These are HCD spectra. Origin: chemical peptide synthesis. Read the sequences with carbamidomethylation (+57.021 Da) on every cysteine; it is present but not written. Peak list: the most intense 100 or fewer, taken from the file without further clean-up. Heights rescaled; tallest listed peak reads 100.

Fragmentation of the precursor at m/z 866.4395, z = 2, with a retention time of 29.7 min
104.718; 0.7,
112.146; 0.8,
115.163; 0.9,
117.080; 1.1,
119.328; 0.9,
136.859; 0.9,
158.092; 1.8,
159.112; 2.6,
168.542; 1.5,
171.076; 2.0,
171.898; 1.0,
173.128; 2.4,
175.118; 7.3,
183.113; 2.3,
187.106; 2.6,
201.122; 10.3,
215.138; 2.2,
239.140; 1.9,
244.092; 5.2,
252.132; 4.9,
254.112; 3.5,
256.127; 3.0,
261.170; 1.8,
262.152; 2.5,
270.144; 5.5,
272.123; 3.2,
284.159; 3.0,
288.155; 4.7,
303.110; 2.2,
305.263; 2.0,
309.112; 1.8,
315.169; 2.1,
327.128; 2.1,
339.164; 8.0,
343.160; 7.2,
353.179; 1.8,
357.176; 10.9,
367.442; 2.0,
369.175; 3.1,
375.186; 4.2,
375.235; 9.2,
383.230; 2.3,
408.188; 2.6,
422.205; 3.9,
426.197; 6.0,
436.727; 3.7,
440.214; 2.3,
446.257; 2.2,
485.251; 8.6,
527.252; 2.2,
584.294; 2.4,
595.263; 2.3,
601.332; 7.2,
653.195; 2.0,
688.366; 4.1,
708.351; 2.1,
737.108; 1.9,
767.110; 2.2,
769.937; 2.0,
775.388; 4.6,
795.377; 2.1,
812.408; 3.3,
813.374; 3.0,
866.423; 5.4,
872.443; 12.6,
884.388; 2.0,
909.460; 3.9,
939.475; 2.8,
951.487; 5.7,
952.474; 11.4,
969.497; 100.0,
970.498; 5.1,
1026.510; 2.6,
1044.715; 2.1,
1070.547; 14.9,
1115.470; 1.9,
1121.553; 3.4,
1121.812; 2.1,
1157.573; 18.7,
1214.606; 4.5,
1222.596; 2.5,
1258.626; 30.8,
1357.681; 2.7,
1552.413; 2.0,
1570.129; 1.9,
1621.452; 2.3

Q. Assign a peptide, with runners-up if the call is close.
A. LSSSVTSTPPSSPELSR
Estimated probability: 99%

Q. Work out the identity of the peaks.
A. {"158.092": "y1-NH3", "159.112": "int SV-CO", "173.128": "a2", "175.118": "y1", "183.113": "b2-H2O", "187.106": "int SV", "201.122": "b2", "254.112": "int PSS-H2O", "262.152": "y2", "270.144": "b3-H2O", "272.123": "int PSS", "288.155": "b3", "357.176": "b4-H2O", "369.175": "int PPSS", "375.186": "b4", "375.235": "y3", "436.727": "y8++", "485.251": "y9++", "584.294": "y5-NH3", "601.332": "y5", "688.366": "y6", "775.388": "y7", "872.443": "y8", "939.475": "b10-H2O", "951.487": "y9-H2O", "952.474": "y9-NH3", "969.497": "y9", "970.498": "y9 isotope", "1026.510": "b11-H2O", "1070.547": "y10", "1157.573": "y11", "1258.626": "y12", "1357.681": "y13"}

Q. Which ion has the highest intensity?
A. m/z 969.497 is y9: the last 9 residues (PPSSPELSR), charge 1+.

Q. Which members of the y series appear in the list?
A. y1, y2, y3, y5, y6, y7, y8, y9, y10, y11, y12 and y13.